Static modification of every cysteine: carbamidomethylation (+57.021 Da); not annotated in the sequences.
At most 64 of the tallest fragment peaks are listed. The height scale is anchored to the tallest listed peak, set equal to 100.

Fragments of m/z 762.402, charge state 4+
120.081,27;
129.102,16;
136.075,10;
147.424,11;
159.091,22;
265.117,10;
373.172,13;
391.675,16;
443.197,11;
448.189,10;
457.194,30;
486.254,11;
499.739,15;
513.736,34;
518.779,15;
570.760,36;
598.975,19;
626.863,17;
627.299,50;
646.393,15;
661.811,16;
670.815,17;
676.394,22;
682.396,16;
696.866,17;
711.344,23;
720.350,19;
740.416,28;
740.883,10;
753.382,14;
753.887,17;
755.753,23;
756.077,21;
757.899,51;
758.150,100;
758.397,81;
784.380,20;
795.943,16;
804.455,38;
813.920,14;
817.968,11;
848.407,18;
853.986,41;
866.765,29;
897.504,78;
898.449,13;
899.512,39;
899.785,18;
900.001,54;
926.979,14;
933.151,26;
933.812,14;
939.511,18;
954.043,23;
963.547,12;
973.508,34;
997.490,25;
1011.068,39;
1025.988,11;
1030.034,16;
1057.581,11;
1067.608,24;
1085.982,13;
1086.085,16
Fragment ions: 159.09 W immonium, 391.68 b8^2+, 448.19 b9-H2O^2+, 457.19 b9^2+, 513.74 b10^2+, 570.76 b11^2+, 626.86 y11^2+, 627.30 b12^2+, 661.81 b13-H2O^2+, 670.82 b13^2+, 676.39 y12^2+, 682.40 y6, 711.34 b14-H2O^2+, 720.35 b14^2+, 740.42 y13^2+, 755.75 y20^3+, 757.90 prec-H2O^4+, 758.15 prec-NH3^4+, 758.40 prec-NH3^4+ iso1, 784.38 b15^2+, 795.94 y14-NH3^2+, 804.46 y14^2+, 848.41 b16^2+, 853.99 y15^2+, 897.50 y16^2+, 939.51 y8, 954.04 y17^2+, 973.51 y27^3+, 1011.07 y18^2+, 1067.61 y19^2+
Peptide: KAEGGDHSMINLSVQQVLSLWAHGTVLR, 90%
Calculated monoisotopic mass: 3045.5818 Da

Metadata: Experimental condition: run type: standard. Method used for fragmentation: HCD. Sample: chemically synthesised peptides.